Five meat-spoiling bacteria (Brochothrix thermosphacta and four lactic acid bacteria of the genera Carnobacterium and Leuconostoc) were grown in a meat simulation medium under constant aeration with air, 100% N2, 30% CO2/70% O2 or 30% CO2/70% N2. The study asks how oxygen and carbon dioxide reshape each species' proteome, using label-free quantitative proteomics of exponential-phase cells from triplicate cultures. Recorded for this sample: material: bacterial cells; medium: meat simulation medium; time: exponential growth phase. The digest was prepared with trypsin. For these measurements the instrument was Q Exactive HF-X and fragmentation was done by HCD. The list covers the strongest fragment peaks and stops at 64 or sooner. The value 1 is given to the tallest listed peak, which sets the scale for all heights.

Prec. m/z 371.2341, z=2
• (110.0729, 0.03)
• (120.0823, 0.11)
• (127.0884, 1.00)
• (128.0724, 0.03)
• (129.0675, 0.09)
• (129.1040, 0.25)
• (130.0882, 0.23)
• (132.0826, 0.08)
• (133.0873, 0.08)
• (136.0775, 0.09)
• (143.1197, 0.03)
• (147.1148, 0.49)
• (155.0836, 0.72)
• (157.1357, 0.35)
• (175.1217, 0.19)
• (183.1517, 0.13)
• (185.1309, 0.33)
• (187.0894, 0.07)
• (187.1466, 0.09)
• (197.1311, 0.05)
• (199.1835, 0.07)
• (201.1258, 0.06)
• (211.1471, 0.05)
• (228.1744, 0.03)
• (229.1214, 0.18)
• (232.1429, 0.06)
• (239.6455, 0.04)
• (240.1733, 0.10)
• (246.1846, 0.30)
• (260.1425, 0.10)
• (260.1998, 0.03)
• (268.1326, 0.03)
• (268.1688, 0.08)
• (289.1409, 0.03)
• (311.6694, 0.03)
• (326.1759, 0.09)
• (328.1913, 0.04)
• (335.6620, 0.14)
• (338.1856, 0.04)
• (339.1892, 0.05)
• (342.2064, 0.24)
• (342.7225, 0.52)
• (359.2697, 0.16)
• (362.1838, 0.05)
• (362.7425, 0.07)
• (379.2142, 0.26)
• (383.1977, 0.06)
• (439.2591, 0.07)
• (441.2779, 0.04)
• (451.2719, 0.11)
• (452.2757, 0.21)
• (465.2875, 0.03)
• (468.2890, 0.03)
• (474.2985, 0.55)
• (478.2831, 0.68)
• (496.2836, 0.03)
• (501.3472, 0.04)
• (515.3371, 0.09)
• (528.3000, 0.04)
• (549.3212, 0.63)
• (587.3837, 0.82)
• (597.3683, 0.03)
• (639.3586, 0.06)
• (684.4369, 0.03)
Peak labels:
y1: 147.1148
y2: 246.1846
y3: 359.2697
y4: 474.2985
y5: 587.3837
y6: 684.4369
y6++: 342.7225
b2: 155.0836
b3: 268.1688
b4: 383.1977
b5: 496.2836
y1-H2O: 129.1040
y1-NH3: 130.0882
y2-H2O: 228.1744
a2: 127.0884
a3: 240.1733
a5: 468.2890
int. PI-CO: 183.1517
int. ID-CO: 201.1258
int. PI: 211.1471
int. ID: 229.1214
int. PID: 326.1759
int. DIV: 328.1913
int. IDI: 342.2064
int. PIDI: 439.2591
int. IDIV: 441.2779
Top candidate: GPIDIVK, 99%
Mods: none
Formula: C34H60N8O10
Peptide ends: one end was not made by the enzyme